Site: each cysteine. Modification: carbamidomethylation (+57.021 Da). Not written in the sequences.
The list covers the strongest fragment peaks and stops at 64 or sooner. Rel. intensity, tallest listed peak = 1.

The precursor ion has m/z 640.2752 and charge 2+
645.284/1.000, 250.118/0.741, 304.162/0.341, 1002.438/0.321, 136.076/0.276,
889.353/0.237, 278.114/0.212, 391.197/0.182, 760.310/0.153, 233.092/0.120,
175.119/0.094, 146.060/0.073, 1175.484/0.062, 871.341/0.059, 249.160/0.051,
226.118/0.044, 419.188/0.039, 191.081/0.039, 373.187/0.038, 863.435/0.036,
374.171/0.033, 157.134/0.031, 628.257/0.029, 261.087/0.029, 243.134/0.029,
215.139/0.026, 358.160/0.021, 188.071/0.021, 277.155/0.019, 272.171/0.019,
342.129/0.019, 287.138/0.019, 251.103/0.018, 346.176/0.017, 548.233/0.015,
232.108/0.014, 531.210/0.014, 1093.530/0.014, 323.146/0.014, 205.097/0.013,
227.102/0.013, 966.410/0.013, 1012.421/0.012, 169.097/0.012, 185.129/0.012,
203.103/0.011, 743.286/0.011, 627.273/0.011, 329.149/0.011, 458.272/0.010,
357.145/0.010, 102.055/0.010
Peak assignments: 645.284 y5+, 250.118 a2+, 304.162 y2+, 1002.438 y8+, 136.076 Y immonium, 889.353 y7+, 278.114 b2+, 391.197 b3+, 760.310 y6+, 175.119 y1+, 871.341 y7-H2O+, 249.160 int(YL-CO), 419.188 y3+, 373.187 b3-H2O+, 374.171 b3-NH3+, 628.257 y5-NH3+, 261.087 b2-NH3+, 243.134 int(LE), 215.139 int(LE-CO), 358.160 int(LED), 277.155 int(YL), 342.129 int(EDP), 287.138 y2-NH3+, 548.233 y4+, 531.210 y4-NH3+, 323.146 y5++, 227.102 int(PE), 743.286 y6-NH3+, 627.273 y5-H2O+, 102.055 E immonium
Best match: NYLEDPEDER
Posterior probability: 0.99
Modifications: none
Theoretical neutral mass: 1278.5364 Da
Mass error: -0.5 ppm
From protein: Sarcoplasmic/endoplasmic reticulum calcium ATPase 1 (ATP2A1, O14983)
Precursor neutral mass: 1278.536 Da
Residues the ladder does not order: N1-Y2

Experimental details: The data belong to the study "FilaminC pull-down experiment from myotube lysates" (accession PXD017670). Organisms in this study: Homo sapiens and Mus musculus. Pull-down study testing whether FILIP1 and other myotube proteins bind differently to two filamin C (FLNc) fragments. His-tagged FLNc domains 1-3 and domains 18-21 on Ni-NTA beads were used as bait in lysates of differentiated mouse C2 myotubes, with empty beads as control; one gel band per lane was analysed. The sample: strain: C2 myotubes; material: myotube lysate pull-down eluate (gel band). The protein sample was treated with trypsin for digestion. Spectrometer: Q Exactive. Fragment m/z values are singly charged equivalents where a charge could be assigned, and as recorded otherwise.